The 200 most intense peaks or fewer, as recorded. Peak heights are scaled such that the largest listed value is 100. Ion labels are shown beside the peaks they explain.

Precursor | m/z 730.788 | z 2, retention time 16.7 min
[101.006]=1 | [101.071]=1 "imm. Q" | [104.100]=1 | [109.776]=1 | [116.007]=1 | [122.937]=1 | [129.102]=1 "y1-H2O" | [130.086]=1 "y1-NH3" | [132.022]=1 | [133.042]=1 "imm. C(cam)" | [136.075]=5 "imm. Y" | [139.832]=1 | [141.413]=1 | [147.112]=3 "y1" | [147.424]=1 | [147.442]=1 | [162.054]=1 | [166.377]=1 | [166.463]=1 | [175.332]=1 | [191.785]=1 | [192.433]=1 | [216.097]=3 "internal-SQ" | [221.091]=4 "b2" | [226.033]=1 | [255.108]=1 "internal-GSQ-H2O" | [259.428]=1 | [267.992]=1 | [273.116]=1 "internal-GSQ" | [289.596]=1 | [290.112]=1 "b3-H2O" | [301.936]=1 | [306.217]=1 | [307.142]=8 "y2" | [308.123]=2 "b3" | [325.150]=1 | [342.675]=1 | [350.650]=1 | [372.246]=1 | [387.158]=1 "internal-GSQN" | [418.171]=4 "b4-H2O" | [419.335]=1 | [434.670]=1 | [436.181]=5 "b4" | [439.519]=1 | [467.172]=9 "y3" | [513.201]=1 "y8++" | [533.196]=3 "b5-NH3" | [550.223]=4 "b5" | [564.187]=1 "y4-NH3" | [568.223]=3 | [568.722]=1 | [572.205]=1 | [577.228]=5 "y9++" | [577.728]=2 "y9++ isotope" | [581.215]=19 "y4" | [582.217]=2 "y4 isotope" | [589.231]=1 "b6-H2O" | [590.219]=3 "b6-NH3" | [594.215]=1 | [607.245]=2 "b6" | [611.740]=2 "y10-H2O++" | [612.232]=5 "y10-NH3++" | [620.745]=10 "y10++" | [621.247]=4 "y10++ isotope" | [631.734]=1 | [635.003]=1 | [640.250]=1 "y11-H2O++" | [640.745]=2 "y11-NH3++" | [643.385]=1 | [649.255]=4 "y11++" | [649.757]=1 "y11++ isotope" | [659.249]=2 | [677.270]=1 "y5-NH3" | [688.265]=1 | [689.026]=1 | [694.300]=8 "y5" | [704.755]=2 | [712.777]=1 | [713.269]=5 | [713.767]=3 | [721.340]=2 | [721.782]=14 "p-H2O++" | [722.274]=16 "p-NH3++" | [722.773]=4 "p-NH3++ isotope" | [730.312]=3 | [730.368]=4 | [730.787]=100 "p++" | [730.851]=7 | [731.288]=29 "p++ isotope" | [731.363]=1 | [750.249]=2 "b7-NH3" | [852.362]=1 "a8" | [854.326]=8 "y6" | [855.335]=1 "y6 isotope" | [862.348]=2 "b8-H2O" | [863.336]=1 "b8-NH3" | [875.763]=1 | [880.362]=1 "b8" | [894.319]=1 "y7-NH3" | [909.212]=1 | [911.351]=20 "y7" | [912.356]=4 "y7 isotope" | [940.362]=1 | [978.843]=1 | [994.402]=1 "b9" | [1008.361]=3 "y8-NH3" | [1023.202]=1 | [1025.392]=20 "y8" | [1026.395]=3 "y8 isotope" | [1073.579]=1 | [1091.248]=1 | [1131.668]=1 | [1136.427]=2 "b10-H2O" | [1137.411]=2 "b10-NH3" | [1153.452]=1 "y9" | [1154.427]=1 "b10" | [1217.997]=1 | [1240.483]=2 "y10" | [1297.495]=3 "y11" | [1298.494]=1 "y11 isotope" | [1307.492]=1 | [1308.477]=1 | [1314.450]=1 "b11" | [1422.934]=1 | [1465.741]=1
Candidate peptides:
1. YGSQNGC[+57.0215]INC[+57.0215]C[+57.0215]K | confident, 99%
Modifications: carbamidomethylation on C7, carbamidomethylation on C10 and carbamidomethylation on C11
Elemental formula: C56H89N19O21S3
Monoisotopic mass: 1459.5643 Da
Explained intensity: 84%

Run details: The sample: run type: standard. The fragmentation method was HCD. Source: synthetic peptides.